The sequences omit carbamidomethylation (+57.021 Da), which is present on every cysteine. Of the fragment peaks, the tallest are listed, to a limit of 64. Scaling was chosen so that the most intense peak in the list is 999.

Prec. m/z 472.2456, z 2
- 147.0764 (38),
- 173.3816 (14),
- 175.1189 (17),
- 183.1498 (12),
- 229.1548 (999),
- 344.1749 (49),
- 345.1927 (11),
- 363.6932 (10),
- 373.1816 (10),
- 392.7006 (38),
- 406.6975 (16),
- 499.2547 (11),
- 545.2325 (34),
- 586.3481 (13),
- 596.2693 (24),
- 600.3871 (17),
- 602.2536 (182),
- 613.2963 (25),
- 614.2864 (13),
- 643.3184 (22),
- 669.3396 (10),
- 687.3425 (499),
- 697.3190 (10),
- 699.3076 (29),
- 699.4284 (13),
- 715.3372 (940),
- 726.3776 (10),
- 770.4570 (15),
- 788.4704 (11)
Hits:
  TDRGDGIPL - 0.99
PTMs: none
Theoretical neutral mass: 942.4771 Da
Error: -0.4 ppm
Explained intensity: 87%
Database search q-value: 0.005
Source protein: cytochrome-c oxidase (ctaC2, A0A0D8FR91)
Neutral mass: 942.477 Da
Cleavage: one end was not made by the enzyme
Assignments: 229.1548 -> y2, 715.3372 -> b7, 687.3425 -> a7, 602.2536 -> b6, 545.2325 -> b5, 406.6975 -> b8++, 373.1816 -> b3

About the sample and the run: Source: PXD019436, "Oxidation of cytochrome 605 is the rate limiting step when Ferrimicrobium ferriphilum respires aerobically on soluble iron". Sample origin: Ferrimicrobium acidiphilum DSM 19497. Protease for the digest: trypsin. Acquired on Orbitrap Fusion with HCD.